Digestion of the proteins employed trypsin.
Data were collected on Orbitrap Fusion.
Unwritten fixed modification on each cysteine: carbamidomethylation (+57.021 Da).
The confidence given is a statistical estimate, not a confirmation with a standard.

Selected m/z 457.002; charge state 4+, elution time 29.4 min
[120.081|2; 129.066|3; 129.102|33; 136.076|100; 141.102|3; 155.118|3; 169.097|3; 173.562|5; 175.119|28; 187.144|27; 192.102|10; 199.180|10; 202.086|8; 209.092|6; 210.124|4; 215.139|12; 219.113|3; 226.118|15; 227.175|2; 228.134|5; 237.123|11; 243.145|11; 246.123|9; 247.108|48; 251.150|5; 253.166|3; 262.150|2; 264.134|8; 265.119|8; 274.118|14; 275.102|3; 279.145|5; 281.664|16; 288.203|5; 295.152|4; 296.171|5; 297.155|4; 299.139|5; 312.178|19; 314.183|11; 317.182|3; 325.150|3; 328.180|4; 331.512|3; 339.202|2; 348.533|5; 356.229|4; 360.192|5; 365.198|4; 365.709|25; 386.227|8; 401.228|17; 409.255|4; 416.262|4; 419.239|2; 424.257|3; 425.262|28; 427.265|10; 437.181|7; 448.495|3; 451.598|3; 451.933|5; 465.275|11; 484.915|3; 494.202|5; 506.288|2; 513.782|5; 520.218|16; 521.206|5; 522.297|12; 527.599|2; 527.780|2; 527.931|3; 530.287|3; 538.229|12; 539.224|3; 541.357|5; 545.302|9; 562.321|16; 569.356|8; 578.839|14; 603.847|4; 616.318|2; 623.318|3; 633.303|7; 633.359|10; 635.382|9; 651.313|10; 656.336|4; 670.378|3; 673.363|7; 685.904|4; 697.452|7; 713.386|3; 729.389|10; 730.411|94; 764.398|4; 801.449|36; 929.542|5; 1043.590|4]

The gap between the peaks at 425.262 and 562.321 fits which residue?
A residue mass of 137.059, that of histidine (H), matches the observed gap of 137.059.

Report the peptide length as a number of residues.
Number of residues: 15.

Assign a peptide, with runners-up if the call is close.
QYYTLLNKAPAHLHR [0.99]

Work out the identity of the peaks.
- imm. Y, 136.076
- internal AP-CO, 141.102
- internal AP, 169.097
- y1, 175.119
- internal TL-CO, 187.144
- internal LL-CO, 199.180
- internal TL, 215.139
- internal LL, 227.175
- internal LN, 228.134
- internal YT-CO, 237.123
- internal NK, 243.145
- internal YT-H2O, 247.108
- internal HL, 251.150
- a2, 264.134
- internal YT, 265.119
- b2-H2O, 274.118
- b2-NH3, 275.102
- y4++, 281.664
- y2-NH3, 295.152
- y2, 312.178
- internal NKA, 314.183
- y5++, 317.182
- y9+++, 348.533
- internal LNK, 356.229
- y6++, 365.709
- y10+++, 386.227
- y7++, 401.228
- internal PAHL, 419.239
- y3, 425.262
- internal LNKA, 427.265
- b3-H2O, 437.181
- y8++, 465.275
- y9-NH3++, 513.782
- y9++, 522.297
- b4-H2O, 538.229
- y4, 562.321
- y10++, 578.839
- y5, 633.359
- y11++, 635.382
- b5-H2O, 651.313
- y12++, 685.904
- y6-NH3, 713.386
- y6, 730.411
- b6-H2O, 764.398
- y7, 801.449
- y8, 929.542
- y9, 1043.590
Likely co-fragmented peptide: LRWLKQEQLR, charge 3, m/z 457.27; its peaks: y2 288.203, y3 416.262, y4 545.302, b4 569.356, y5 673.363, b5 697.452